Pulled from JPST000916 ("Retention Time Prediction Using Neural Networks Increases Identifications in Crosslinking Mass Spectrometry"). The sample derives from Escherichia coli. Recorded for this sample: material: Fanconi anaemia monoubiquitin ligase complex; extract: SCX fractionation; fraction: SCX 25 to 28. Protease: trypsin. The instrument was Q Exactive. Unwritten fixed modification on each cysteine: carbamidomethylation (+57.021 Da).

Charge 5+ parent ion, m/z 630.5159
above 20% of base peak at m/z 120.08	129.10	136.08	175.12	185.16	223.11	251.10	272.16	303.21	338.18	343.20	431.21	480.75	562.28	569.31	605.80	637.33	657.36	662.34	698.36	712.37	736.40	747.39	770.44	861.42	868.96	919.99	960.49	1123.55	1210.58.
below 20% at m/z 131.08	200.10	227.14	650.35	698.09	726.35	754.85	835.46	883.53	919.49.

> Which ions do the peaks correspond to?
y1 175.12; y2 303.21; y4 569.31; y5 698.36; y6 861.42; y6^2+ 431.21; y7 960.49; y7^2+ 480.75; y8 1123.55; y8^2+ 562.28; y9 1210.58; y9^2+ 605.80; y10^2+ 662.34; y12^2+ 747.39; b3 272.16; b4 343.20; b14^2+ 726.35; b15^2+ 754.85; a2 131.08; int AQ 200.10; int SY-28 223.11; int SY 251.10; F immonium 120.08; Y immonium 136.08

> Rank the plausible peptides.
SALAQEATQQHGTQGFAVLSYVYEHEKR, 99%

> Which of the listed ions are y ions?
y1, y2, y4, y5, y6, y7, y8, y9, y10 and y12.

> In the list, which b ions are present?
b3, b4, b14 and b15.

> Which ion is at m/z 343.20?
The peak at m/z 343.20 belongs to b4, i.e. the first 4 residues (SALA), charge 1+.